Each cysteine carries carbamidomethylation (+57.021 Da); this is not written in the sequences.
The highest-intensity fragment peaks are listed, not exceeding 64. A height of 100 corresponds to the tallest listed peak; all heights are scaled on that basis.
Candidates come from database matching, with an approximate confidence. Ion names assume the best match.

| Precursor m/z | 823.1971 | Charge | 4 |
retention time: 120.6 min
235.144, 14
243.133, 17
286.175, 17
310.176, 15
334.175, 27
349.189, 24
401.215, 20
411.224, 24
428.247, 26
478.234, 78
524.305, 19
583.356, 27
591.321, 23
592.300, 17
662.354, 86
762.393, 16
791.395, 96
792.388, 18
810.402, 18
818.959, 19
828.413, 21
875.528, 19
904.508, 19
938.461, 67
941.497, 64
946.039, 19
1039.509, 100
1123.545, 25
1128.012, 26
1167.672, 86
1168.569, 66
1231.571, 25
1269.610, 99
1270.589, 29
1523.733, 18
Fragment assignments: 349.189 -> y3 | 478.234 -> y4 | 591.321 -> y5 | 662.354 -> y6 | 791.395 -> y7 | 938.461 -> y8 | 1039.509 -> y9 | 1168.569 -> y10 | 1269.610 -> y11 | 428.247 -> b4 | 828.413 -> b9 | 941.497 -> b10 | 1167.672 -> b12 | 818.959 -> b16(2+) | 875.528 -> b17(2+) | 1523.733 -> y14-NH3 | 411.224 -> b4-NH3 | 810.402 -> b9-H2O | 946.039 -> b19-NH3(2+) | 243.133 -> int. IE
Peptide call: GIKEGAANSILIKVNQIGTLTETFEAIEMAK 99%
Modifications: none
Elemental formula: C145H245N37O47S
Precursor error: -1.4 ppm
Share of listed intensity explained: 76%
Bond coverage: 15 of 30
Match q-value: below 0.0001
Taxon: Streptococcus mutans
Observed mass: 3288.759 Da

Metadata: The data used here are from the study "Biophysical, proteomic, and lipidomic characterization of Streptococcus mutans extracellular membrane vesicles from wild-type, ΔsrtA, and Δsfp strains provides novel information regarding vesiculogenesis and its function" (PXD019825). The specimen is from Streptococcus mutans serotype C. Experimental condition: material: cytoplasmic membrane; medium: Terleckyj defined medium; genotype: srtA deletion. The digesting enzyme was trypsin. Analysis was carried out on Q Exactive HF.